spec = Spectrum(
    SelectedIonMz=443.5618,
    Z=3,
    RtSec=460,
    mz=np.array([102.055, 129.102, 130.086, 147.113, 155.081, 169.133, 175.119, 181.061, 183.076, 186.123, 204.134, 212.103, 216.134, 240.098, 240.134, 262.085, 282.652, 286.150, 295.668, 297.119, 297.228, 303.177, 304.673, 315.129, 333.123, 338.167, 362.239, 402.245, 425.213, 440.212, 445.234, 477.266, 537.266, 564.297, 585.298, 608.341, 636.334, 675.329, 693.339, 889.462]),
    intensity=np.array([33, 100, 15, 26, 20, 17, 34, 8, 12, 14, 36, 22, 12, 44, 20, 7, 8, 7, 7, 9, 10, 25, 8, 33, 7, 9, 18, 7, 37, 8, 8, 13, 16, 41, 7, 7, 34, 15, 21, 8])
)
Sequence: [Gln->pyro-Glu]-QAEKPVESDSKK (99%)
Chemical formula: C56H93N15O22 | Precursor error: +1.2 ppm | Cleavages seen: 8 of 11 | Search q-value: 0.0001 | Species: Homo sapiens | Stretches of unproven order: Q1-A2, E3-K4, S10-K11
Annotated peaks: y1-H2O at 129.10, y5 at 564.30, b6 at 636.33, Imm-E at 102.06, y1 at 147.11, y6 at 693.34, a2 at 155.08, y3 at 362.24, b5 at 537.27, y1-NH3 at 130.09, y6-H2O at 675.33, y4 at 477.27, b2 at 183.08, y6-H2O++ at 338.17, b4 at 440.21, y5++ at 282.65, y8++ at 445.23, y8 at 889.46, a6 at 608.34

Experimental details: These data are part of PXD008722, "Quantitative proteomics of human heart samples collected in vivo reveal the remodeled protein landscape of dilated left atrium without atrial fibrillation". The biological material was derived from Homo sapiens. The sample: material: right atrium biopsy; clinical group: mitral valve regurgitation; fraction: 2. The digest was prepared with trypsin. Instrument used: Q Exactive. Fragmentation used: HCD.